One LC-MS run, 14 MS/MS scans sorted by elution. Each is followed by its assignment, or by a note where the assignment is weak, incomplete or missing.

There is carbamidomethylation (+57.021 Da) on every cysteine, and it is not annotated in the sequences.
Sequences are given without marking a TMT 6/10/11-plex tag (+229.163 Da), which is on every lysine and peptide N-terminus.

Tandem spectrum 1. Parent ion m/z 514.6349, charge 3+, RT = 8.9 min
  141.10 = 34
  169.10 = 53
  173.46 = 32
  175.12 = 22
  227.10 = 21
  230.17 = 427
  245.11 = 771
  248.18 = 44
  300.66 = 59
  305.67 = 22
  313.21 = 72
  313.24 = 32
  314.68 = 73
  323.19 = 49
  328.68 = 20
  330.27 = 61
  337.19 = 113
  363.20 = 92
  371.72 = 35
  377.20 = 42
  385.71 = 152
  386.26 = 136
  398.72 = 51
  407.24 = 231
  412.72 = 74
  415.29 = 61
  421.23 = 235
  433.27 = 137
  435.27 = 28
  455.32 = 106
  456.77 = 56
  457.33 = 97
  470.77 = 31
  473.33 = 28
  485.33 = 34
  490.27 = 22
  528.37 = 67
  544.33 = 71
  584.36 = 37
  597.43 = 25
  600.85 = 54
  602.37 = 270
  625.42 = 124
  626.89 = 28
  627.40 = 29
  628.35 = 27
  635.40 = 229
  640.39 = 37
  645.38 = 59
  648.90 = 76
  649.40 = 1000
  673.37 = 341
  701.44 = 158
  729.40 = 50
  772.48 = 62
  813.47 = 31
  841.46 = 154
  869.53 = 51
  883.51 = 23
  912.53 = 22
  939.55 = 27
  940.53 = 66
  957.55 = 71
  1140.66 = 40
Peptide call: no peptide assigned

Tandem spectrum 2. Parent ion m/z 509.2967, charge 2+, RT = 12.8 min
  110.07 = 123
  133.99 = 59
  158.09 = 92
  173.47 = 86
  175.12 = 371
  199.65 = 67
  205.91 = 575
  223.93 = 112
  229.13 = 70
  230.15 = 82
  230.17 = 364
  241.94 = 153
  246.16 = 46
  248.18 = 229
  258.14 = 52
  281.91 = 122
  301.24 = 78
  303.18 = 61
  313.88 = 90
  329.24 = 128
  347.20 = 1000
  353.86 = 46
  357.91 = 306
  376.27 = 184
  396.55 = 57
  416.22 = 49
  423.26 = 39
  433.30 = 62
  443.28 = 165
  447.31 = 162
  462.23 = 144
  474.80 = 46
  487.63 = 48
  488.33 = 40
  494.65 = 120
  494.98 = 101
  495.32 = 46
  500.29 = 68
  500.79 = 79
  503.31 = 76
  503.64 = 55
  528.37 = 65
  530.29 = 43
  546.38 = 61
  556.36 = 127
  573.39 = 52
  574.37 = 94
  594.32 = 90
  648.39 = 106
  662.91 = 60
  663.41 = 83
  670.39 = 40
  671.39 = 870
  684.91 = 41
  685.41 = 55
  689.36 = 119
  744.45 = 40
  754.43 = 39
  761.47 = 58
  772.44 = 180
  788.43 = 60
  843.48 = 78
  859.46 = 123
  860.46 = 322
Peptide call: no peptide assigned

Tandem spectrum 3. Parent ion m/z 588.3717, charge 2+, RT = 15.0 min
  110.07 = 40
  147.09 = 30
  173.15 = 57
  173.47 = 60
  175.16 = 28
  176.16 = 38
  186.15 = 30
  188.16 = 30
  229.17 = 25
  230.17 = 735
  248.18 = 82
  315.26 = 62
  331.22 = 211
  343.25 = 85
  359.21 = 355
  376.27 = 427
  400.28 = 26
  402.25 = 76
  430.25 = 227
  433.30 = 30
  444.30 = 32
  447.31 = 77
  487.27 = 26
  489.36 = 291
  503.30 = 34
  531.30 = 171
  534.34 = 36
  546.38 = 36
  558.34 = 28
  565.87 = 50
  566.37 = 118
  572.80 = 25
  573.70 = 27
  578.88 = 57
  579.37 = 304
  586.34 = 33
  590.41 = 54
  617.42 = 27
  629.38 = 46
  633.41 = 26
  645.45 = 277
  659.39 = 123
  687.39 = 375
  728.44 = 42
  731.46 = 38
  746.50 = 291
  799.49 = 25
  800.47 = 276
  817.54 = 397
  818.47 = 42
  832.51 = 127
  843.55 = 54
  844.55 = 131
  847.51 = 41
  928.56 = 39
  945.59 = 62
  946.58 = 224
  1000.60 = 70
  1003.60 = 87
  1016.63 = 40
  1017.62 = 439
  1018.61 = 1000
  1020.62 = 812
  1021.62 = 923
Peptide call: VAADTIK - favoured, 65%; alternatively EATGVLK - outside chance, 10%
More than one sequence is compatible with the scan.
Identified fragments under the best match: intact tag = 230.17; y1 = 376.27; b2 = 400.28; y2 = 489.36; prec-H2O++ = 579.37; b4 = 586.34; y3 = 590.41; a5 = 659.39; b5 = 687.39; b6 = 800.47; y6 = 847.51
Probably co-isolated: ITNAVAK (2+, m/z 587.88): b2 = 444.30; y2 = 447.31; y3 = 546.38; b3 = 558.34; y4 = 617.42; b4 = 629.38; y5 = 731.46; b6 = 799.49; y6 = 832.51

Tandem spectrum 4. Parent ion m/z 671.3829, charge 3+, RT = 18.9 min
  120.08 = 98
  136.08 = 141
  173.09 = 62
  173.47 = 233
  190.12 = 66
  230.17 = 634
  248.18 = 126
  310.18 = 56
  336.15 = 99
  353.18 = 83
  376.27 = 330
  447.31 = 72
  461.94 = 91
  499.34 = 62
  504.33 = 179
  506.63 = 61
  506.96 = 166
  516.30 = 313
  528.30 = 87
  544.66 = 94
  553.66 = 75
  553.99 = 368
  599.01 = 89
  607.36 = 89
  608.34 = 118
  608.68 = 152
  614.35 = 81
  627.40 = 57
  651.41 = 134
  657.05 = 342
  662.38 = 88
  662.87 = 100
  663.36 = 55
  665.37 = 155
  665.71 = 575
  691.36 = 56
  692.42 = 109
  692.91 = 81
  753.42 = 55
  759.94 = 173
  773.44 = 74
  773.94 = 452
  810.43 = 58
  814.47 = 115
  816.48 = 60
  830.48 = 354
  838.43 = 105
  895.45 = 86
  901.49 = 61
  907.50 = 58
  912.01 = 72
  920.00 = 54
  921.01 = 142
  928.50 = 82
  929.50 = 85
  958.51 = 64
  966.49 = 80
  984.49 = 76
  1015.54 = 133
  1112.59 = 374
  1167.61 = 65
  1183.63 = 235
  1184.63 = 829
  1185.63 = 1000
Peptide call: unidentified

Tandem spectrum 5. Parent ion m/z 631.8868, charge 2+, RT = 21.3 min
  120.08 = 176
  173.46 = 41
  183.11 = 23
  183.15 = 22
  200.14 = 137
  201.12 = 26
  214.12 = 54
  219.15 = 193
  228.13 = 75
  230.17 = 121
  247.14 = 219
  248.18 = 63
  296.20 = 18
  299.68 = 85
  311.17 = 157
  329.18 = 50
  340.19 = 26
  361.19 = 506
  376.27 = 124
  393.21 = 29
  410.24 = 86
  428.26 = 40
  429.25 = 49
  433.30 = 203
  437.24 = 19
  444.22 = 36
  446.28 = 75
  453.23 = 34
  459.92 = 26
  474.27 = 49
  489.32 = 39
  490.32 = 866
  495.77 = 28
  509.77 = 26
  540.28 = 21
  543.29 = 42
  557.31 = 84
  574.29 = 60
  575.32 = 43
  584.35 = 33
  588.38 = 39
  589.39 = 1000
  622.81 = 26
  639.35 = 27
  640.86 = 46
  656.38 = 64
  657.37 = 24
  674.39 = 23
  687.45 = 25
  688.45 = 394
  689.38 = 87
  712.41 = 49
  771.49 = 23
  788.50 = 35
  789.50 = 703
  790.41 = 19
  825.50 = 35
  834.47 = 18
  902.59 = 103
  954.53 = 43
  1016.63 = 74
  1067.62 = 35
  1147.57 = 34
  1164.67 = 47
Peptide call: unknown

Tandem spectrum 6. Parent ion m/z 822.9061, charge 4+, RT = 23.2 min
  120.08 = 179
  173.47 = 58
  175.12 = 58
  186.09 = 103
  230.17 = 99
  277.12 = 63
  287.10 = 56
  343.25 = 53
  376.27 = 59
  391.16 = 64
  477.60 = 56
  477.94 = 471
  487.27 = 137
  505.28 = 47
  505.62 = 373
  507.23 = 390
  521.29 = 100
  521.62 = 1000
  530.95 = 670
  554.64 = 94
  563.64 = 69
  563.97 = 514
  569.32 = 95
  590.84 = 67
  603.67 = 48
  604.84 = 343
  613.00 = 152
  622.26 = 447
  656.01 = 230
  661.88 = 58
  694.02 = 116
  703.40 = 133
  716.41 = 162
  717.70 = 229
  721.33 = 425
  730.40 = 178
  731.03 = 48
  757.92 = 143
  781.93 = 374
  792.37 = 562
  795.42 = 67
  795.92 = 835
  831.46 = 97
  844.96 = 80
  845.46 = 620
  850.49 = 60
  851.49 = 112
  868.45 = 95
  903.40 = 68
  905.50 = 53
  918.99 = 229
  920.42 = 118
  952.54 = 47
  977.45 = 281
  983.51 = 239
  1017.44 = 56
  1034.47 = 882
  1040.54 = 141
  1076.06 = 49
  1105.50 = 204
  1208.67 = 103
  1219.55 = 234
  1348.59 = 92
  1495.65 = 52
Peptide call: LRILYECAPMAM(ox)VFENAGGQAVDSNMR - uncertain, 45%; alternatively LRILYECAPM(ox)AMVFENAGGQAVDSNMR - uncertain, 40%
Same sequence; the site is what is uncertain.
Identified fragments under the best match: F immonium = 120.08; y1 = 175.12; int. AGG = 186.09; intact tag = 230.17; b1 = 343.25; int. FEN = 391.16; y4 = 507.23; y5 = 622.26; y6 = 721.33; y7 = 792.37; y8-NH3 = 903.40; y8 = 920.42; y9 = 977.45; y10-NH3 = 1017.44; y10 = 1034.47; y11 = 1105.50; y12 = 1219.55; y13 = 1348.59; y14 = 1495.65

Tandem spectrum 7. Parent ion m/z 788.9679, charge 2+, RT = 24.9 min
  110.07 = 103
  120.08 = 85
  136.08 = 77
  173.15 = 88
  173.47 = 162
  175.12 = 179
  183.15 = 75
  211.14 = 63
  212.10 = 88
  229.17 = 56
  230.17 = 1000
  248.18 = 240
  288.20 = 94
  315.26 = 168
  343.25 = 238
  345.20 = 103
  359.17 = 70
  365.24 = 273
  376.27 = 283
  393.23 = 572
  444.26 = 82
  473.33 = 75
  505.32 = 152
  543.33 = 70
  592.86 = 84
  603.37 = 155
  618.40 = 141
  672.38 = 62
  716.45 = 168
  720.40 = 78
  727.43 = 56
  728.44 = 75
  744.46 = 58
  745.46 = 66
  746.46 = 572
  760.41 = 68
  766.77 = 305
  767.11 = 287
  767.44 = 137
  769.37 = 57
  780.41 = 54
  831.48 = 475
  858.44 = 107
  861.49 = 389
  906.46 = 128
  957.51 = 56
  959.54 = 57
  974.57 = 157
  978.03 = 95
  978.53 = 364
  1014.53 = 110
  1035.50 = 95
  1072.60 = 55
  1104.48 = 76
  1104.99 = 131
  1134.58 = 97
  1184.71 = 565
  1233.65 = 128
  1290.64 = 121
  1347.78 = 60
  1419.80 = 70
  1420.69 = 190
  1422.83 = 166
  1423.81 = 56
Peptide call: not identified
Seems to contain ions of: DVVEGEVGFEIR (2+, m/z 789.42): y1 = 175.12; y2 = 288.20; b2 = 444.26; b3 = 543.33; b4 = 672.38; y6 = 720.40; b6 = 858.44; y8 = 906.46; b7 = 957.51; b8 = 1014.53; y10 = 1134.58; y11 = 1233.65; b10 = 1290.64

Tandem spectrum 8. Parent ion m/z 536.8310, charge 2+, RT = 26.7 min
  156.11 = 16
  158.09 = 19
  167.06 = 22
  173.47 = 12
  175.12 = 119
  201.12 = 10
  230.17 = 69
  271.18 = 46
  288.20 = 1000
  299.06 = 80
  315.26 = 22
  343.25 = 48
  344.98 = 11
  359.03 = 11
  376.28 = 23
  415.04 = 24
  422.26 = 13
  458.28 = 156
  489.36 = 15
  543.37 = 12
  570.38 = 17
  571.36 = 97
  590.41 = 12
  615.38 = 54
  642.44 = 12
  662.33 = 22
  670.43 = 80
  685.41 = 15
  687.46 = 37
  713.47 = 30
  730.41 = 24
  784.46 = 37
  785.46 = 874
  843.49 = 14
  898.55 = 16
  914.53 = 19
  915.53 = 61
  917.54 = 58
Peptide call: LDLVDIR - probable, 85%
Identified fragments: y1-NH3 = 158.09; y1 = 175.12; intact tag = 230.17; y2-NH3 = 271.18; y2 = 288.20; a1 = 315.26; b1 = 343.25; b2 = 458.28; a3 = 543.37; b3 = 571.36; y5 = 615.38; a4 = 642.44; b4 = 670.43; y6 = 730.41; b5 = 785.46; b6 = 898.55

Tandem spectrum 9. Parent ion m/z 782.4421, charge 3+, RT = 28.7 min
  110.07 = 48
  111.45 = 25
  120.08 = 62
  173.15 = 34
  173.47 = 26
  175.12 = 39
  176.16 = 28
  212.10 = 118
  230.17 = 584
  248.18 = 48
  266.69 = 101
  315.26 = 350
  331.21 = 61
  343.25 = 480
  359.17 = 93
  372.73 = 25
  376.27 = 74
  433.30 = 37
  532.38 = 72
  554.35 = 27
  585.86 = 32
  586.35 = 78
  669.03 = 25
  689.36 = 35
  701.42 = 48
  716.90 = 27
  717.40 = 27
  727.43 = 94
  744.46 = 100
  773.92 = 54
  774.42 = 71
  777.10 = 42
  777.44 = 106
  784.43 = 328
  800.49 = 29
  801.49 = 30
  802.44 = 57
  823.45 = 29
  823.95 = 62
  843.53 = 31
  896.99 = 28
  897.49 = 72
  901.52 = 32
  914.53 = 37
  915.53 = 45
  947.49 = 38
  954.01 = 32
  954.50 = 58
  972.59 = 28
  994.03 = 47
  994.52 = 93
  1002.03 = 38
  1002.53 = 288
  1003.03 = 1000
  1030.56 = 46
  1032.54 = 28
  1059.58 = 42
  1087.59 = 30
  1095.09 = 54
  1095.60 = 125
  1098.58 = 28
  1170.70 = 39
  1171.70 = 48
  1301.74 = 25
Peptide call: IPNFVNMESLQVPDRK - secure, 99%
Identified fragments: F immonium = 120.08; intact tag = 230.17; y2++ = 266.69; a1 = 315.26; b1 = 343.25; int. PNF = 359.17; y4++ = 372.73; y1 = 376.27; y2 = 532.38; b3 = 554.35; y8++ = 586.35; b4 = 701.42; y4-NH3 = 727.43; y4 = 744.46; b5 = 800.49; b5 isotope = 801.49; y5 = 843.53; b6 = 914.53; y15++ = 1002.03; y8 = 1171.70

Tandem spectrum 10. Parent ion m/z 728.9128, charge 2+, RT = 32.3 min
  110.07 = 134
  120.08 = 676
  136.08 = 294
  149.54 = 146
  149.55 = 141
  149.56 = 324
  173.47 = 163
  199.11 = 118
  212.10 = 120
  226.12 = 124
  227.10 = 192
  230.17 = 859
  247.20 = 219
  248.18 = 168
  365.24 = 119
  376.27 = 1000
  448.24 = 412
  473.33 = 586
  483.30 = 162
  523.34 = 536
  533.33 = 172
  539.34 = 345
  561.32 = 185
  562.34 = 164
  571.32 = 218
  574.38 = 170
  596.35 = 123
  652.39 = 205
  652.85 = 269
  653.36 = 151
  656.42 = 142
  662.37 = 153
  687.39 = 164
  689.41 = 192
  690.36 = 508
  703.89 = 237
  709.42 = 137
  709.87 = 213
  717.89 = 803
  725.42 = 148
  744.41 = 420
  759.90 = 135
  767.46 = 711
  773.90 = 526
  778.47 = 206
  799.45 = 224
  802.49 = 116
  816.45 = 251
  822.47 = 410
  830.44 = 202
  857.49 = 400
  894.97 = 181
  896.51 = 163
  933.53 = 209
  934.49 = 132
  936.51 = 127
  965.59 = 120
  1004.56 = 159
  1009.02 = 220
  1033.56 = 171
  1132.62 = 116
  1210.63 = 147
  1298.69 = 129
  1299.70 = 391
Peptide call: none found

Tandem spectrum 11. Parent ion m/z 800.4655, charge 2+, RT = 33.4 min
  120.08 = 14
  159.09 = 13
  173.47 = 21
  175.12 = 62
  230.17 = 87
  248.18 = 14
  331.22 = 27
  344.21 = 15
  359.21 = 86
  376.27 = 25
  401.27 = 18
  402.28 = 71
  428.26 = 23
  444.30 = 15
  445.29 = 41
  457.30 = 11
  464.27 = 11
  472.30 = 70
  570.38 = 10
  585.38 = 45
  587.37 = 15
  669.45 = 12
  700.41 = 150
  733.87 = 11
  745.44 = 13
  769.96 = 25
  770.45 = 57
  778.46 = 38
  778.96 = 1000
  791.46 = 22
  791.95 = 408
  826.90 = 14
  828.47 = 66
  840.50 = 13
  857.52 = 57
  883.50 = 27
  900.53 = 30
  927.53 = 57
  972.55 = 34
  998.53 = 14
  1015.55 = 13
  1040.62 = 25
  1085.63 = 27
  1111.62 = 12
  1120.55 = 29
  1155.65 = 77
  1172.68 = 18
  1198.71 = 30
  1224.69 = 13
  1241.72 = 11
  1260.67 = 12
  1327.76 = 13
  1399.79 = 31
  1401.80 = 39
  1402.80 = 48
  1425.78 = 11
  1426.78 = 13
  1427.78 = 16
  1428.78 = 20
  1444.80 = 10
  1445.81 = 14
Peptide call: ERNAQQLSRLR - uncertain, 60%
Identified fragments: y1 = 175.12; intact tag = 230.17; a1 = 331.22; b1 = 359.21; y3 = 444.30; b4 = 700.41; prec-H2O++ = 791.46; prec-NH3++ = 791.95; b5 = 828.47; y7-NH3 = 883.50; y7 = 900.53; y9 = 1085.63; y10-NH3 = 1224.69; y10 = 1241.72

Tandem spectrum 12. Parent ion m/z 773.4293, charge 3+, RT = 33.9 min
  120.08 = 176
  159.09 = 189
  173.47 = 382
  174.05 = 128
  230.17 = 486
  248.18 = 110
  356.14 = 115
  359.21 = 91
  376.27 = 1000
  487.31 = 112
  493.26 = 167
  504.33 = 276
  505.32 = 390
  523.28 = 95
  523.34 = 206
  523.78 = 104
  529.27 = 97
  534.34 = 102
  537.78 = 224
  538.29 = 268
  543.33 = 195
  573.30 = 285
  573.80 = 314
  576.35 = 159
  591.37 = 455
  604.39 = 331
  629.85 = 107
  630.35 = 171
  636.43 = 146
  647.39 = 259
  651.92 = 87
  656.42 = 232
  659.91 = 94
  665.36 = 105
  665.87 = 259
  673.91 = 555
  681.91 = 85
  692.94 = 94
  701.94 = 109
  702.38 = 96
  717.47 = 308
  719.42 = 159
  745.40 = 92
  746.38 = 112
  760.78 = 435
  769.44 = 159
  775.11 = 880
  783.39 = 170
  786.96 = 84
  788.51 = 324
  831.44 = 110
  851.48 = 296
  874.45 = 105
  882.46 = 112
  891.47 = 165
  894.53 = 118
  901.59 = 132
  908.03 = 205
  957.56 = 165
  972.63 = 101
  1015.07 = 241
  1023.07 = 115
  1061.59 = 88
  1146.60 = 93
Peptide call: unknown

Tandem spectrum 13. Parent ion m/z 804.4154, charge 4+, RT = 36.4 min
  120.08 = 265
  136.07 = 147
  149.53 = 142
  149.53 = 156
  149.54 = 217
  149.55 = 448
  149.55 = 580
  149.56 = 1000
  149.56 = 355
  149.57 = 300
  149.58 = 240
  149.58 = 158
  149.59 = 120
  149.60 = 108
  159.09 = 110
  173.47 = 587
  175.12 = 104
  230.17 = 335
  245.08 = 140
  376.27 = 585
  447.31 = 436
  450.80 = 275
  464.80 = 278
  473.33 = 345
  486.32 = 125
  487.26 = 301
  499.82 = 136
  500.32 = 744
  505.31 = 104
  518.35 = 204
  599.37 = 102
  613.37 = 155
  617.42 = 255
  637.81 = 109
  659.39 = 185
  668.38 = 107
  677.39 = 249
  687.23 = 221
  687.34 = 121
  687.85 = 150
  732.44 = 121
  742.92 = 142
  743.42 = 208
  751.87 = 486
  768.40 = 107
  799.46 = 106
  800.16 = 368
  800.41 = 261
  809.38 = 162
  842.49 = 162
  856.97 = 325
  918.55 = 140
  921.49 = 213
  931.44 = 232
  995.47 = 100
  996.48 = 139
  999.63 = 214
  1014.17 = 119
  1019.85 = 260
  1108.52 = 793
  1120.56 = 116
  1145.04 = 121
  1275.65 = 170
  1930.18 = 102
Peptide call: unknown

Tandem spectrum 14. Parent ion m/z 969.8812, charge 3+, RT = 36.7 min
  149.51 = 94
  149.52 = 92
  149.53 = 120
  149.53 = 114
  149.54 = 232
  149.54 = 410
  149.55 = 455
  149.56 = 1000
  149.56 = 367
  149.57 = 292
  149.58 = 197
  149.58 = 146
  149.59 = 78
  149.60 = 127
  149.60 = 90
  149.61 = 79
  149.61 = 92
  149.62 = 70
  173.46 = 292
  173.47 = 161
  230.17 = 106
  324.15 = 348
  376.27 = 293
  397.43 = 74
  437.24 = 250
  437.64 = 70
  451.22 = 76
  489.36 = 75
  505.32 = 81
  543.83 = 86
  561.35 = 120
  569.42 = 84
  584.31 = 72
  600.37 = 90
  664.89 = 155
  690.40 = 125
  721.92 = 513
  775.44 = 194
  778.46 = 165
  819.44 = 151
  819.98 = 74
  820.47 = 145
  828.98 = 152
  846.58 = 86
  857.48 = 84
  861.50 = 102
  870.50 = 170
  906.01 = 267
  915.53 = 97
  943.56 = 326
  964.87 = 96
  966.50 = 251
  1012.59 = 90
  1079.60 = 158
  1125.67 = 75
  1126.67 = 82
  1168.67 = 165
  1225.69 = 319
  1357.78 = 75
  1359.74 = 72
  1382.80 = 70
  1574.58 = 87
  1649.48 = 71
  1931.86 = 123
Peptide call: KIEQELENLTTALFEEANK - secure, 99%
Identified fragments: intact tag = 230.17; y1 = 376.27; b5++ = 543.83; y3 = 561.35; b6++ = 600.37; b7++ = 664.89; y4 = 690.40; b8++ = 721.92; b9++ = 778.46; y5 = 819.44; b10-H2O++ = 819.98; b10-NH3++ = 820.47; b10++ = 828.98; b11-H2O++ = 870.50; b12-H2O++ = 906.01; y6 = 966.50; y7 = 1079.60

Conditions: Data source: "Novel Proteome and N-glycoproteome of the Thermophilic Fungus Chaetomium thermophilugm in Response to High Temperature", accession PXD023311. This one is from Thermochaetoides thermophila. Mycelium ground in liquid nitrogen, phenol extraction, trypsin digestion, TMT-10plex labelling, high-pH reversed-phase fractionation; HILIC glycopeptide enrichment with PNGase F deglycosylation; nanoLC-MS/MS data-dependent acquisition on Orbitrap. Sample details: strain: CGMCC 3.17990; material: mycelium; medium: CCM medium; time: 3 days growth; temperature: 30, 50 and 55 °C mixed in one TMT set; fraction: 2. The protease used was trypsin. MS2 spectra: HCD, acquired on Q Exactive Plus.